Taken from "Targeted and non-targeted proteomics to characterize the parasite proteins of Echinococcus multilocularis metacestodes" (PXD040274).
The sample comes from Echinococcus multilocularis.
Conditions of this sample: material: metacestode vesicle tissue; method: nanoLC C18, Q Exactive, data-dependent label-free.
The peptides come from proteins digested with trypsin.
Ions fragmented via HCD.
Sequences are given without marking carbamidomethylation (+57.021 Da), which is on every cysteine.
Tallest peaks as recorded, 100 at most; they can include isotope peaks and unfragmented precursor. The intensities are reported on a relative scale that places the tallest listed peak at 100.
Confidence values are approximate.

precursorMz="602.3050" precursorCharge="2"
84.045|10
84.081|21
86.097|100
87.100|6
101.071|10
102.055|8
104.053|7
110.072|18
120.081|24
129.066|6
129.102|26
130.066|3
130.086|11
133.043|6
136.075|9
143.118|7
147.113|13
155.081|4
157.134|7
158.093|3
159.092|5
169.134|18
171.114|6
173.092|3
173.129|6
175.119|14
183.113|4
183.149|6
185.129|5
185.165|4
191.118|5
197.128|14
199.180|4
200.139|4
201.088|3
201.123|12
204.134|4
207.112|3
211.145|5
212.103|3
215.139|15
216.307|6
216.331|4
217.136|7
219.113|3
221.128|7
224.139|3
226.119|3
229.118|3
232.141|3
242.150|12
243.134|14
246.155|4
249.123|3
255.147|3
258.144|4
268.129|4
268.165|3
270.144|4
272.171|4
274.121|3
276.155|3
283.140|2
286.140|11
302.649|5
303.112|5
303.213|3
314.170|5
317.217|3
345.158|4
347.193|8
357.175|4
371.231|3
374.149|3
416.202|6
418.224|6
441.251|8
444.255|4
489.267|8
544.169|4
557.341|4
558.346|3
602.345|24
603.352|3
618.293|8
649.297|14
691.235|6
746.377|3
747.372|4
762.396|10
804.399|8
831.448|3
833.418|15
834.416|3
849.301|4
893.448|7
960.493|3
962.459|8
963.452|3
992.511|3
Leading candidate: GALEALCAAAEK
Assignment confidence: firm, 99%
Could also be: -
Modified residues: only the fixed ones; Error: -0.9 ppm; Share of listed intensity explained: 40%; Cleavages seen: 8 of 11; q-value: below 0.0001; Species: Echinococcus multilocularis; Order not shown by the fragments: G1-A2, A5-L6
Ions assigned: 84.045: immonium E-H2O, 84.081: immonium K-NH3, 86.097: immonium L/I, 87.100: immonium L/I iso1, 101.071: a2, 102.055: immonium E, 129.066: b2, 129.102: y1-H2O, 130.086: y1-NH3, 133.043: immonium C(cam), 147.113: y1, 224.139: b3-H2O, 242.150: b3, 258.144: y2-H2O, 276.155: y2, 303.112: internal-CAA, 314.170: internal-ALE, 345.158: internal-ALC, 347.193: y3, 374.149: internal-CAAA, 489.267: y5, 649.297: y6, 833.418: y8, 834.416: y8 iso1, 962.459: y9